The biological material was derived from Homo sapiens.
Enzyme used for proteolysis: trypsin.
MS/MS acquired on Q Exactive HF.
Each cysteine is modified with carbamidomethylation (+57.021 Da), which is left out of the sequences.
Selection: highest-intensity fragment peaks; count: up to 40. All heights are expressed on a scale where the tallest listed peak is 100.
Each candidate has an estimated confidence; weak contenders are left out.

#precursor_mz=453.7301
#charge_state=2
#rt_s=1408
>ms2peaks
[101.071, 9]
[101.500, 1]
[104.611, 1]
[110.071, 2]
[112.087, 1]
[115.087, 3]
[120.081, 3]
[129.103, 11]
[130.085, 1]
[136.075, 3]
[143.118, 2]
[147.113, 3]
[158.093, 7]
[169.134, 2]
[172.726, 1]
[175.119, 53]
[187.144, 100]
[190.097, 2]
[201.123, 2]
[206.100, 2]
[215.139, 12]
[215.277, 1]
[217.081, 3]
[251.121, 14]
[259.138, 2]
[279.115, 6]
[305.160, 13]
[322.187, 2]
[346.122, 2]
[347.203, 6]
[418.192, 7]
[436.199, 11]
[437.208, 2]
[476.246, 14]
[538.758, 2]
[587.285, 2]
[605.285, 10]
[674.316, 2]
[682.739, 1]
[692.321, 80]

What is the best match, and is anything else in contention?
TLSEEATR, firm

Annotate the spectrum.
187.144 → a2
692.321 → y6
175.119 → y1
476.246 → y4
215.139 → b2
605.285 → y5
158.093 → y1-NH3
347.203 → y3
217.081 → internal-SE
674.316 → y6-H2O
346.122 → internal-SEE
259.138 → y2-NH3
201.123 → internal-LS
112.087 → imm. R-NH3